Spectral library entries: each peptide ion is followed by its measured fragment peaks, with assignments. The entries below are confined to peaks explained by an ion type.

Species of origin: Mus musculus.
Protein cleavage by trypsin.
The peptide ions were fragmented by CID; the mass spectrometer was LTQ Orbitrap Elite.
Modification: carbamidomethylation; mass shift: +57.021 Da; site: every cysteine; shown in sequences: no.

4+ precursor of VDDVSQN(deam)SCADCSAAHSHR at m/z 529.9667
187.107 = 6 [a2];
215.102 = 9 [b2];
330.131 = 11 [b3];
331.126 = 8 [int(SQN(deam))];
371.160 = 13 [y10³⁺];
383.191 = 9 [y7²⁺];
401.205 = 13 [a4];
424.506 = 15 [y11³⁺];
429.199 = 39 [b4];
453.516 = 22 [y12³⁺];
463.206 = 9 [y8²⁺];
463.709 = 9 [y8²⁺ isotope];
491.863 = 16 [y13³⁺];
498.222 = 7 [b5-H2O];
516.229 = 12 [b5];
520.719 = 56 [y9²⁺];
521.217 = 69 [y9²⁺ isotope];
556.239 = 100 [y10²⁺];
563.556 = 32 [y15³⁺];
634.919 = 15 [y17³⁺];
635.253 = 21 [y17³⁺ isotope];
636.255 = 67 [y11²⁺];
644.286 = 13 [b6];
679.771 = 20 [y12²⁺];
680.274 = 21 [y12²⁺ isotope];
728.279 = 11 [y13-H2O²⁺];
737.281 = 15 [y13²⁺];
759.324 = 14 [b7];
846.351 = 7 [b8]
Chance of being right: 0.98